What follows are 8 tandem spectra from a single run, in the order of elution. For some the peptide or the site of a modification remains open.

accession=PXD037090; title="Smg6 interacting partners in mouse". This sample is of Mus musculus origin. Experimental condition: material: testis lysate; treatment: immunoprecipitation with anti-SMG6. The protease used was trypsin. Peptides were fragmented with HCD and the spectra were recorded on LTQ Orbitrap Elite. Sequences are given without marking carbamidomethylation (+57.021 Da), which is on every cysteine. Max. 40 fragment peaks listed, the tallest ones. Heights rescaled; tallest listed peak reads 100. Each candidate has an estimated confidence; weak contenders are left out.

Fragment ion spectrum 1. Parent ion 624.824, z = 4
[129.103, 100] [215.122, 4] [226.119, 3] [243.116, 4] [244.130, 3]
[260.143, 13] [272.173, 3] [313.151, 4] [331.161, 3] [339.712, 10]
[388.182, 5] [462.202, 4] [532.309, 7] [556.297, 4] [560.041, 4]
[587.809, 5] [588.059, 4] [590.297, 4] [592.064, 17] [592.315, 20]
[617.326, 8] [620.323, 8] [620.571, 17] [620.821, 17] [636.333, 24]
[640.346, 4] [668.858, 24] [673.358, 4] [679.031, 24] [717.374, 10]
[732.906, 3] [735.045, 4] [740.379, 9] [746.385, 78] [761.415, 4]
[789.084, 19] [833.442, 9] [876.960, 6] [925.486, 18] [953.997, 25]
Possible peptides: not identified

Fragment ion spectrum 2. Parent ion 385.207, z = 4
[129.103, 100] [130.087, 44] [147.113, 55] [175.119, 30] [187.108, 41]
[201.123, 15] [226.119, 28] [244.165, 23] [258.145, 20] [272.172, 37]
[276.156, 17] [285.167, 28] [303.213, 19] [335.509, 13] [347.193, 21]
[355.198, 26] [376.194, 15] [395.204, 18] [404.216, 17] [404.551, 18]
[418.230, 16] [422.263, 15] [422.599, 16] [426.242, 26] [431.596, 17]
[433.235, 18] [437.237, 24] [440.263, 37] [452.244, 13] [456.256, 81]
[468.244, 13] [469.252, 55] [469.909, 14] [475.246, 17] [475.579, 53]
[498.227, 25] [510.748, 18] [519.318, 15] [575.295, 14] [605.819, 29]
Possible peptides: {"IDVHRKENAGAAEK": "99%"}
Mods: none | Calculated monoisotopic mass: 1536.8009 Da | Bond coverage: 8 of 13 | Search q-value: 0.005
Labelled peaks:
129.10  y1-H2O
147.11  y1
475.58  y13^3
130.09  y1-NH3
605.82  y11^2
437.24  y12^3
347.19  y3
258.15  y2-H2O
404.55  y11^3 13C
276.16  y2
404.22  y11^3
475.25  y5
418.23  y4
201.12  a2
422.26  internal-HRK

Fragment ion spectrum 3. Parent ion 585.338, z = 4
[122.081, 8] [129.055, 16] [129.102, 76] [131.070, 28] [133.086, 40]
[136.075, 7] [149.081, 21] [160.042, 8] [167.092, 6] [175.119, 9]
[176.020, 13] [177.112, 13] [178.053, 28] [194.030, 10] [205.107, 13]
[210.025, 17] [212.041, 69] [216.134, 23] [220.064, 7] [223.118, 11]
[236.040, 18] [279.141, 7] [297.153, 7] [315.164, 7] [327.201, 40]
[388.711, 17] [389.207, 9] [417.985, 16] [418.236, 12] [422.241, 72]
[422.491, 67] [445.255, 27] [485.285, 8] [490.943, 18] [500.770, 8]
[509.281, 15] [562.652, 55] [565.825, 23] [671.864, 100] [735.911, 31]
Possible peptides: unassigned

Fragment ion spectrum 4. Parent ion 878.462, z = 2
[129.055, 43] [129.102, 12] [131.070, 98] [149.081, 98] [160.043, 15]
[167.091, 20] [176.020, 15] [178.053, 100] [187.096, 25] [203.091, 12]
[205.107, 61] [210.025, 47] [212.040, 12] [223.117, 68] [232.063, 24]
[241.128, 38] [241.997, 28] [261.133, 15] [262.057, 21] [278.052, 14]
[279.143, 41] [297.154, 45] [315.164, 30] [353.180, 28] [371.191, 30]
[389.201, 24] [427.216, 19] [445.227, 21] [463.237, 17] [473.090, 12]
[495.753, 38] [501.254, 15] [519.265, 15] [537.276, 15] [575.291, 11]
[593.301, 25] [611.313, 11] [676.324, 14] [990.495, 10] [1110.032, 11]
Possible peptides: no reliable match

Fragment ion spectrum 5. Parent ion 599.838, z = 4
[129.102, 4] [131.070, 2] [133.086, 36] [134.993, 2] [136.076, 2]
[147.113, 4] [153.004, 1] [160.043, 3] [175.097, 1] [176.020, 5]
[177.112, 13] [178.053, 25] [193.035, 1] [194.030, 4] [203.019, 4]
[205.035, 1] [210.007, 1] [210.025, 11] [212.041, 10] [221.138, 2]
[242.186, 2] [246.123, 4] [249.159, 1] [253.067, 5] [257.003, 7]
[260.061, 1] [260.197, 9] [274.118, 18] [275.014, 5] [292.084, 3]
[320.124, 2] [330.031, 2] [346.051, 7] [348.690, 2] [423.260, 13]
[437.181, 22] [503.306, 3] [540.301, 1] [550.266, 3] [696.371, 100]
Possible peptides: unknown

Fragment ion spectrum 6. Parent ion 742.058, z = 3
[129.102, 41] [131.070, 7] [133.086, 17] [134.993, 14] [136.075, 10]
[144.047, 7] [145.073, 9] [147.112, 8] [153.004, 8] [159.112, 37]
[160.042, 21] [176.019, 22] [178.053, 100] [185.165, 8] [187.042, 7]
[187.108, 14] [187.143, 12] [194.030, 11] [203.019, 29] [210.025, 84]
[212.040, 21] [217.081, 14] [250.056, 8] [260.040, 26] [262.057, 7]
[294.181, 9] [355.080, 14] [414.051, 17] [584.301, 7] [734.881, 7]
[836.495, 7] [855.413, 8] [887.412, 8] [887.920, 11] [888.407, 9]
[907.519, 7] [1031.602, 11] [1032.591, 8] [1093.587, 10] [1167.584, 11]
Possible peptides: no peptide assigned

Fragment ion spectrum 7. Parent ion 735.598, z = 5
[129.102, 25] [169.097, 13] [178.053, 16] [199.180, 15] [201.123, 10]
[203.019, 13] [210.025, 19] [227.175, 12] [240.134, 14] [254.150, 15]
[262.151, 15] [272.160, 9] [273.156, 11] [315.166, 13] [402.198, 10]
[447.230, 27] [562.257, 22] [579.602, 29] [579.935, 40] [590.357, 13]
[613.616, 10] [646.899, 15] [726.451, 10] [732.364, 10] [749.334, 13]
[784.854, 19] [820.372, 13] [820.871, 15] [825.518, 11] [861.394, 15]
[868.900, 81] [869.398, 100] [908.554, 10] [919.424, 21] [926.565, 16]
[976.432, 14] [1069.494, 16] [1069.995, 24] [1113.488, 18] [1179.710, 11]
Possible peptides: none found

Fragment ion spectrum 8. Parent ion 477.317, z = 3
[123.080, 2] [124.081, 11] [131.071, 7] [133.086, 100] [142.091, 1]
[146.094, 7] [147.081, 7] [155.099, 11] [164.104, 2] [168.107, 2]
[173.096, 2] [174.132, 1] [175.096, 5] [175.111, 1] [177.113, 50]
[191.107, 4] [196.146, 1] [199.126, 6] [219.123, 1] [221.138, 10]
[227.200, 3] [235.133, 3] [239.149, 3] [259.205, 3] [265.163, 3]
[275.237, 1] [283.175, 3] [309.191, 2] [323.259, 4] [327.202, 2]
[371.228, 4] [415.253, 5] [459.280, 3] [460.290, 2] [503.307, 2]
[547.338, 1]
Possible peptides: none found